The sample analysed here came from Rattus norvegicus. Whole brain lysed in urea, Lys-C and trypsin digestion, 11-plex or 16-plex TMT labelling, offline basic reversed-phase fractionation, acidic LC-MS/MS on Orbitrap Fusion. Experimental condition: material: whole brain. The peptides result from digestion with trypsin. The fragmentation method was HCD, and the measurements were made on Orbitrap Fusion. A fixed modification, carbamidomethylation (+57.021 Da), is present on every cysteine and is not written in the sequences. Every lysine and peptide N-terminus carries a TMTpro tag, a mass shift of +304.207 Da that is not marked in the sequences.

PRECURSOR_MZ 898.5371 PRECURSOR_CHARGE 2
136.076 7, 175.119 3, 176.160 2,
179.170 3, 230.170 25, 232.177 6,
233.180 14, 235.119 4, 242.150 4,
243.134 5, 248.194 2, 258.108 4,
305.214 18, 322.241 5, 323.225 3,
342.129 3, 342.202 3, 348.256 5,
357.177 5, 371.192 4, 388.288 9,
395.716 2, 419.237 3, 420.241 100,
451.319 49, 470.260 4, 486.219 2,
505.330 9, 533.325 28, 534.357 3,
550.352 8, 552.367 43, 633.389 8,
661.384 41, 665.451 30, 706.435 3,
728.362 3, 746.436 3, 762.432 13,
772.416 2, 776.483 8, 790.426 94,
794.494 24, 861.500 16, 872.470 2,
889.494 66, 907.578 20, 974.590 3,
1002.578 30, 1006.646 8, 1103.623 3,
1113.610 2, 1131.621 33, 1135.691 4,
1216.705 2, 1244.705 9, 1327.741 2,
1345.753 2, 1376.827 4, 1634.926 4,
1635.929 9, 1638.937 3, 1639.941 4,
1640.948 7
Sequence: DLQEVIELTK
How sure: 0.99
Chemical formula: C68[13C]14H140N14[15N]4O25 | Matched intensity: 83% | Backbone bonds with an ion: 9 of 9 | From protein: Survival of motor neuron-related-splicing factor 30 (Smndc1, Q4QQU6) | Organism: Rattus norvegicus | Stretches of unproven order: none
Explained peaks: internal LQ = 242.150, internal IE = 243.134, internal QE = 258.108, cleaved tag = 305.214, internal EVI = 342.202, internal QEV = 357.177, internal LQE = 371.192, b1 = 420.241, y1 = 451.319, internal LQEV = 470.260, a2 = 505.330, b2 = 533.325, y2-H2O = 534.357, y2 = 552.367, a3 = 633.389, b3 = 661.384, y3 = 665.451, a4 = 762.432, b4-H2O = 772.416, y4-H2O = 776.483, b4 = 790.426, y4 = 794.494, a5 = 861.500, b5-NH3 = 872.470, b5 = 889.494, y5 = 907.578, a6 = 974.590, b6 = 1002.578, y6 = 1006.646, a7 = 1103.623, b7-H2O = 1113.610, b7 = 1131.621, y7 = 1135.691, a8 = 1216.705, b8 = 1244.705, b9-H2O = 1327.741, b9 = 1345.753, y9 = 1376.827